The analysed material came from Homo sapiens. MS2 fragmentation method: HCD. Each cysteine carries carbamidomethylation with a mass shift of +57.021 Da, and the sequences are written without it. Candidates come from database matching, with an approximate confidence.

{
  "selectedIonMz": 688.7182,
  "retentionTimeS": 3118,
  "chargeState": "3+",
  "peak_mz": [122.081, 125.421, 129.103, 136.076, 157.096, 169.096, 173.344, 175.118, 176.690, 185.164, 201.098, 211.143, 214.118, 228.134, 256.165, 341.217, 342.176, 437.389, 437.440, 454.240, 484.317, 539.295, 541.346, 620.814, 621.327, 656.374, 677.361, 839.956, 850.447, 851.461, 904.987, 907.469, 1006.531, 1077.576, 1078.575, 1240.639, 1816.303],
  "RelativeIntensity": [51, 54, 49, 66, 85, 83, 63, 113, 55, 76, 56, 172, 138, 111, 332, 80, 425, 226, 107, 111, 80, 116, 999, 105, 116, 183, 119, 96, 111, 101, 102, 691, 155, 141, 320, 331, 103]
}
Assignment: VGVLNNLLYAVGGHDGPLVR with an M+1 precursor (prob. 90%)
Matched intensity: 80% | Protein match: Kelch-like protein 2 (KLHL2, O95198) | Residues: 491-510 | Taxon: Homo sapiens | Order taken from the database: V1-G2, L4-L7, G13-H14, P17-V19
Annotated peaks: 541.346 = y5; 907.469 = y9; 342.176 = int. LNN; 256.165 = b3; 1240.639 = y12; 1078.575 = y11 isotope; 656.374 = y6; 211.143 = int. PL; 1006.531 = y10; 1077.576 = y11; 214.118 = int. VGG; 677.361 = y13(2+); 539.295 = y11(2+); 175.118 = y1; 850.447 = y8; 228.134 = int. LN; 454.240 = y9(2+); 620.814 = y12(2+); 157.096 = b2; 341.217 = int. NLL; 484.317 = y4; 136.076 = Y immonium; 129.103 = a2